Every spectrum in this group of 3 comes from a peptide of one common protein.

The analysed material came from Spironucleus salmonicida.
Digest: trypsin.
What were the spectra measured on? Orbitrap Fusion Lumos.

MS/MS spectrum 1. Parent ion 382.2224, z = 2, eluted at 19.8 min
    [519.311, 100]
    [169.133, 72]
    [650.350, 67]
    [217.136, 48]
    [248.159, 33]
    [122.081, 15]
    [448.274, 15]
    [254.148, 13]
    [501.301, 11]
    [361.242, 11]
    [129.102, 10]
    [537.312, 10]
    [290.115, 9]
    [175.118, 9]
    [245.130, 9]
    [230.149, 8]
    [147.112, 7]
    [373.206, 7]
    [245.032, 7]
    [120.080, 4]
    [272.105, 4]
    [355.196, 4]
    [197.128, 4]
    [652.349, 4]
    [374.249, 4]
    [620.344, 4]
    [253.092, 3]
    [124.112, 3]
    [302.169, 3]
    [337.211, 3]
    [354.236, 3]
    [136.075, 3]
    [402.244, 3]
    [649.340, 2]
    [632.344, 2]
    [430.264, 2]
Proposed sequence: LMASLTK [firm]
Assignments:
129.102	y1-H2O
147.112	y1
217.136	a2
230.149	y2-H2O
245.130	b2
248.159	y2
272.105	int. MAS-H2O
290.115	int. MAS
302.169	int. SLT
361.242	y3
373.206	int. ASLT
430.264	y4-H2O
448.274	y4
501.301	y5-H2O
519.311	y5
632.344	y6-H2O
650.350	y6

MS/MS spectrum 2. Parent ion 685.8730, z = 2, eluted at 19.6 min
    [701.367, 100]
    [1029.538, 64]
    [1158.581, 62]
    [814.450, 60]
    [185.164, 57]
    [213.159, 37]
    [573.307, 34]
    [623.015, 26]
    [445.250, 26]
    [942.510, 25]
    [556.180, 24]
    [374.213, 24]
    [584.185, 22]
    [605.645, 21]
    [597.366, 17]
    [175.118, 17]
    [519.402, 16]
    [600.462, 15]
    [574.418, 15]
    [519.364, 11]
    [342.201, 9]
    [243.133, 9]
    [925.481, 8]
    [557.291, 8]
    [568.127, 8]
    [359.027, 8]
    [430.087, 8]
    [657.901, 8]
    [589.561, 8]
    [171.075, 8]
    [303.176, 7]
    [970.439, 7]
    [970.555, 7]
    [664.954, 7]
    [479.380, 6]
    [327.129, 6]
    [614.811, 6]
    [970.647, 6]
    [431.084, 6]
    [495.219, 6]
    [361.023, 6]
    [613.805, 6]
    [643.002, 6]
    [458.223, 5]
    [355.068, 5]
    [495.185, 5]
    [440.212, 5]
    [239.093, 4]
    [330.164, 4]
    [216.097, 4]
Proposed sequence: VLESQIQQAAQR [firm]
Assignments:
175.118	y1
185.164	a2
213.159	b2
216.097	int. SQ
243.133	int. LE
303.176	y2
330.164	int. LES
342.201	b3
374.213	y3
445.250	y4
458.223	int. LESQ
557.291	b5
573.307	y5
701.367	y6
814.450	y7
925.481	y8-NH3
942.510	y8
1029.538	y9
1158.581	y10

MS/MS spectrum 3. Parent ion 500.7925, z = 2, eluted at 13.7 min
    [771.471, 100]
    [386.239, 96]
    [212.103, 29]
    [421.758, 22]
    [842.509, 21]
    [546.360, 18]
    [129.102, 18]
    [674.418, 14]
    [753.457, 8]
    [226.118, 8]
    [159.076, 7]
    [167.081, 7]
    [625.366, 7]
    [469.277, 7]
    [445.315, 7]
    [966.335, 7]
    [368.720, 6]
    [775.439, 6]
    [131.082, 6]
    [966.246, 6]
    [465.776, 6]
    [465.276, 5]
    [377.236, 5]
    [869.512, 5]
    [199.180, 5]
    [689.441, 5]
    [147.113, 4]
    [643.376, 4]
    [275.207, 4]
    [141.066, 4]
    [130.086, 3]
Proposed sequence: ASAPQTGLKK [firm]
Assignments:
129.102	y1-H2O
130.086	y1-NH3
131.082	a2
141.066	b2-H2O
147.113	y1
159.076	b2
212.103	b3-H2O
226.118	int. PQ
275.207	y2
377.236	y7-H2O(2+)
386.239	y7(2+)
421.758	y8(2+)
445.315	y4
465.276	y9(2+)
465.776	y9(2+) isotope
546.360	y5
625.366	int. PQTGLK
674.418	y6
753.457	y7-H2O
771.471	y7
842.509	y8

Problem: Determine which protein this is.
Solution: Uncharacterized protein (SS50377_18348, V6LEB8).

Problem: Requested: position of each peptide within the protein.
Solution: ASAPQTGLKK (33-42), VLESQIQQAAQR (118-129), LMASLTK (344-350).

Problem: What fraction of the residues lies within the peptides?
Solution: 8% coverage, from 29 of 350 residues.